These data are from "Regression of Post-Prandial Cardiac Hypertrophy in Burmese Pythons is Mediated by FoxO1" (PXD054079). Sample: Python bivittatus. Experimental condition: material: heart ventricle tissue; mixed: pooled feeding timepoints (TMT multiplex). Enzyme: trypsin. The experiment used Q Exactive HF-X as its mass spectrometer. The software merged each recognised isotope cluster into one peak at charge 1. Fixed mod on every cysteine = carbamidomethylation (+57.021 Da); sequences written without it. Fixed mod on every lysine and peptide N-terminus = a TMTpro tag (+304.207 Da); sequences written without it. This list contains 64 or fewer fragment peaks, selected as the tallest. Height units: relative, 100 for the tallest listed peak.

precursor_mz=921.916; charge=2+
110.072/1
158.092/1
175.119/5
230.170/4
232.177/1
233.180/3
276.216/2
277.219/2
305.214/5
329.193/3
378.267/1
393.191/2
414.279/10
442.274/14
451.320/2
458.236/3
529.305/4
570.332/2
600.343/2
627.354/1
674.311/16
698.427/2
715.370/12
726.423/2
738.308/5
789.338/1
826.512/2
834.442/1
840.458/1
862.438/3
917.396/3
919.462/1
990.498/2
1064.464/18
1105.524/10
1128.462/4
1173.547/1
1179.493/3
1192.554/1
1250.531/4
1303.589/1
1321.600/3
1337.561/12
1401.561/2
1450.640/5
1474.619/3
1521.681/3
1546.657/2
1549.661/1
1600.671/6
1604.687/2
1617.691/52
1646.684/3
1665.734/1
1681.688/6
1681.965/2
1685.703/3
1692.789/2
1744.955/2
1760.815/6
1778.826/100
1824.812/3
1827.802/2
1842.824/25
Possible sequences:
  HSADFGADSQ(deam)EAM(ox)R, 0.99
Formula: C69[13C]7H116N20[15N]2O29S; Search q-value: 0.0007; Order not shown by the fragments: none
Explained peaks: 110.072 imm(H); 158.092 y1-NH3; 175.119 y1; 305.214 intact tag; 329.193 y3-CH4SO; 393.191 y3; 414.279 a1; 442.274 b1; 458.236 y4-CH4SO; 529.305 b2; 600.343 b3; 674.311 y6-CH4SO; 715.370 b4; 738.308 y6; 789.338 y7-CH4SO; 834.442 a5; 862.438 b5; 917.396 y9-CH4SO; 919.462 b6; 990.498 b7; 1064.464 y10-CH4SO; 1105.524 b8; 1128.462 y10; 1179.493 y11-CH4SO; 1192.554 b9; 1250.531 y12-CH4SO; 1303.589 b10-H2O; 1321.600 b10; 1337.561 y13-CH4SO; 1401.561 y13; 1450.640 b11; 1521.681 b12; 1842.824 parent